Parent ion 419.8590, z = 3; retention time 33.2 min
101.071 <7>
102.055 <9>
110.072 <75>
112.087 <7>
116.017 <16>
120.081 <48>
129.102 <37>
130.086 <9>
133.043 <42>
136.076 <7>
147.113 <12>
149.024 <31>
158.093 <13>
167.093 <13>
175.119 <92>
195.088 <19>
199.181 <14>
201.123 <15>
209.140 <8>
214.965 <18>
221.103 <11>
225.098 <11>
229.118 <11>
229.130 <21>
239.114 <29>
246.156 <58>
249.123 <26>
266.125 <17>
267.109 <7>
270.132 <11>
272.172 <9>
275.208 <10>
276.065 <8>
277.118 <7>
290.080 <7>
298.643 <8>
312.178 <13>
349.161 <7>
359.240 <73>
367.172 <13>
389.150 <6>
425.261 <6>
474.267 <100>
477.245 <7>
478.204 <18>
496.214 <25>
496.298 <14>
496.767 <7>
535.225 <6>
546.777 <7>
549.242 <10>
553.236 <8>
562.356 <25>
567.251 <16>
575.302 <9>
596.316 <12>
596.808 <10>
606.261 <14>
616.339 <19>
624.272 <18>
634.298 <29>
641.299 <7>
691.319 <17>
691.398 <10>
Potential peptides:
1. AGHTEAGC[+57.0215]DLAR (99%)
Mods: carbamidomethylation on C8
Molecular formula: C49H80N18O19S
Explained intensity: 63%
Residues the ladder does not order: A1-H3
Peak identities: 175.12 (y1), 246.16 (y2), 359.24 (y3), 474.27 (y4), 634.30 (y5), 691.32 (y6), 266.13 (b3), 367.17 (b4), 496.21 (b5), 567.25 (b6), 624.27 (b7), 158.09 (y1-NH3), 229.13 (y2-NH3), 349.16 (b4-H2O), 478.20 (b5-H2O), 549.24 (b6-H2O), 606.26 (b7-H2O), 101.07 (a2), 167.09 (internal-GH-CO), 195.09 (internal-GH), 201.12 (internal-DL-CO), 221.10 (internal-HT-H2O), 229.12 (internal-DL), 239.11 (internal-HT), 276.07 (internal-C[+57.0215]D), 389.15 (internal-C[+57.0215]DL), 102.06 (imm(E)), 110.07 (imm(H)), 112.09 (imm(R-NH3)), 133.04 (imm(C(cam)))

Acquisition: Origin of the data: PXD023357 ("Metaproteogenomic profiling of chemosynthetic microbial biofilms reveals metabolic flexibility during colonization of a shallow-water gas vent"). Conditions of this sample: organism: microbial mat metagenome (Epsilon- and Gammaproteobacteria); material: filamentous microbial biofilm; setting: shallow-water marine gas vent, about 3 m depth; extract: total protein, Laemmli buffer and urea, in-gel trypsin digest; method: label-free nanoLC-MS/MS, C18, Q Exactive HF, data-dependent acquisition. Proteins were proteolysed with trypsin.